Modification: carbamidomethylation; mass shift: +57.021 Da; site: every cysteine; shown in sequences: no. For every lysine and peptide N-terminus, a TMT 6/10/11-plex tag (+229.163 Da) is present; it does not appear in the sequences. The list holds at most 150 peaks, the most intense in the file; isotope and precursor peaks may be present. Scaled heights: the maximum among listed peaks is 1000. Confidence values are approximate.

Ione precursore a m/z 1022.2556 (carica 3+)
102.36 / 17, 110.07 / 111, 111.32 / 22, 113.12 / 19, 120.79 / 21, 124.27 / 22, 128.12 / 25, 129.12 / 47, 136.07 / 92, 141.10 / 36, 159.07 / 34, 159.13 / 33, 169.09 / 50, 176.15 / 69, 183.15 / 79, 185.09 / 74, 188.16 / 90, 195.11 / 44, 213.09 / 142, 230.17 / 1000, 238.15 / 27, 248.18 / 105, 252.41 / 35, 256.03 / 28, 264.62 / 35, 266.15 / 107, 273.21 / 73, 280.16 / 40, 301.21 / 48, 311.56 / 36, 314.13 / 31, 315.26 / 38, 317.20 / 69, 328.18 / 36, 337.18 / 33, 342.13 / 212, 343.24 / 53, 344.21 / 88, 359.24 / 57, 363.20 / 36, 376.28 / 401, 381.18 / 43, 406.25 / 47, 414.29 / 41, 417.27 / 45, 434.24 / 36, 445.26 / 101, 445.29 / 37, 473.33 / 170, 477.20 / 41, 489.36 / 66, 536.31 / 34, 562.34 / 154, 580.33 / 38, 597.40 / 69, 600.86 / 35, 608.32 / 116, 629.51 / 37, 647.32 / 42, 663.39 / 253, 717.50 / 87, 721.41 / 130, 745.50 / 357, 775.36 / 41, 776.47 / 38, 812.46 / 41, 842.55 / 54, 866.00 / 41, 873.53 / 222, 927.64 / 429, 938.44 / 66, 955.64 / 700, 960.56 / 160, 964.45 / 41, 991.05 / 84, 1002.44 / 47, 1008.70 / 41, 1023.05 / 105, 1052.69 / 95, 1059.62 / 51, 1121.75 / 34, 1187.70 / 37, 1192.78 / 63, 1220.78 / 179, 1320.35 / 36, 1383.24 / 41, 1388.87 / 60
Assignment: ASKPLPPAPAPDEYLVSPITGEK
Conf.: very strong, 99%
Also possible: none
Mods: only the fixed ones | Mass error: -0.5 ppm | Intensity explained: 58% | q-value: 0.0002 | From protein: Splicing factor 3A subunit 1 (SF3A1, Q15459) | Protein positions: 397-419 | Taxon: Homo sapiens | Measured neutral mass: 3063.745 Da
Fragment annotation:
* 376.28 = y1
* 562.34 = y3
* 663.39 = y4
* 776.47 = y5
* 873.53 = y6
* 960.56 = y7
* 1059.62 = y8
* 301.21 = b1
* 745.50 = b3
* 842.55 = b4
* 955.64 = b5
* 1052.69 = b6
* 1220.78 = b8
* 1388.87 = b10
* 273.21 = a1
* 717.50 = a3
* 927.64 = a5
* 1192.78 = a8
* 266.15 = int(PPA)
* 342.13 = int(PDE)
* 381.18 = int(PAPD)
* 434.24 = int(PPAPA)
* 230.17 = intact tag

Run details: Organism(s): Homo sapiens. Conditions of this sample: material: secretome (cell culture supernatant). Digestion enzyme: trypsin. Instrument of acquisition: Q Exactive.